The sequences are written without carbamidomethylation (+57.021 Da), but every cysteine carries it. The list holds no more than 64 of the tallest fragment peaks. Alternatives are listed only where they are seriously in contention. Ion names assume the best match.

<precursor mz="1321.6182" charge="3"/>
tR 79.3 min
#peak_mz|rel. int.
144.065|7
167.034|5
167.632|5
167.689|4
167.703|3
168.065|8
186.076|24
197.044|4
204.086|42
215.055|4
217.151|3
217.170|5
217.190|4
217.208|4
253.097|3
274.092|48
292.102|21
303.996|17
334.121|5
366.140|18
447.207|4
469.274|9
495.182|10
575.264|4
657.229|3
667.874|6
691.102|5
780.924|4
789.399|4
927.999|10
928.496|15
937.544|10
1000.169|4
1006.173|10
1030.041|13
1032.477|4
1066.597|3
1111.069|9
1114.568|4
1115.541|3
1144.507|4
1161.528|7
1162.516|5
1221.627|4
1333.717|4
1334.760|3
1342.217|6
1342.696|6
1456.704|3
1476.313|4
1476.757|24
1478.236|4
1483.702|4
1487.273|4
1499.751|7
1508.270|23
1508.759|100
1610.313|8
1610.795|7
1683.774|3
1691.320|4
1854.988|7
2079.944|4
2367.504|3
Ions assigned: nothing assigned
Suggested sequence: no reliable match

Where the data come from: Species of origin: Bos taurus. Sample conditions: material: testes parenchyma. Protease used: trypsin. The measurements used Q Exactive as the mass spectrometer and HCD for fragmentation.